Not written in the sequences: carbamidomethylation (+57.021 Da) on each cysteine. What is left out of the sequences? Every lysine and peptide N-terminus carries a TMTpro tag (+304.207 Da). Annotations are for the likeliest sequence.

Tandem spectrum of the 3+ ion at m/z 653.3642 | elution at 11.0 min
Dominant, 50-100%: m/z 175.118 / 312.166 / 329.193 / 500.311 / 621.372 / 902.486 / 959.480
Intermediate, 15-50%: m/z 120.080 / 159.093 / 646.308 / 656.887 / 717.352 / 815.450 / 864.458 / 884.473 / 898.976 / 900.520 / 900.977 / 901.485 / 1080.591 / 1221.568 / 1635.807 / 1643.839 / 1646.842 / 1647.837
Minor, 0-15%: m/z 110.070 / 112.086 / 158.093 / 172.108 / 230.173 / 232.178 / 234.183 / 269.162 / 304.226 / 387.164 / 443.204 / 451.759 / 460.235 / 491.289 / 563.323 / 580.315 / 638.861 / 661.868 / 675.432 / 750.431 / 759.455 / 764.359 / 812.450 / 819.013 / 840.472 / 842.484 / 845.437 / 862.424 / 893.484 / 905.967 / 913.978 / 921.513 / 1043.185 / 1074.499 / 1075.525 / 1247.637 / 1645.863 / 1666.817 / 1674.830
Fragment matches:
175.12	y1 +R
329.19	y3 +PG
460.24	y4 +M
646.31	y5 +W
717.35	y6 +A
959.48	y8 +IE
1074.50	y9 +D
1221.57	y10 +F
500.31	b3++ +KFD
621.37	b5++ +IE
656.89	b6++ +A
815.45	b8++ +WM
158.09	y1-NH3
312.17	y3-NH3
443.20	y4-NH3
387.16	EAW internal
112.09	immonium R-NH3
120.08	immonium F
159.09	immonium W
Interpretation: KFDIEAWMPGR, 0.99
Modifications: only the fixed ones
Molecular formula: C78[13C]14H142N18[15N]4O22S
Theoretical neutral mass: 1957.0741 Da
Share of listed intensity explained: 44%
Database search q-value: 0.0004
Protein: Serine--tRNA ligase, mitochondrial (SARS2, Q9NP81)
Taxon: Homo sapiens
Measured neutral mass: 1957.071 Da
Order not fixed by the main ion series: I4-E5, P9-G10

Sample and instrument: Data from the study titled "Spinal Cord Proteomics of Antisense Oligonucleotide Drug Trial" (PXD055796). The sample derives from Homo sapiens. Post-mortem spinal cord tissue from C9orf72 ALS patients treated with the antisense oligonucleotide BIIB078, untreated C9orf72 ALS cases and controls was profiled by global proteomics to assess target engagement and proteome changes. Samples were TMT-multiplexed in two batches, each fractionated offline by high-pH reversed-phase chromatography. Experimental condition: run type: fraction series; material: spinal cord tissue; extract: high-pH reversed-phase peptide fraction; fraction: 28. Proteins were cut into peptides with trypsin. Spectra from Orbitrap Astral, fragmentation method HCD.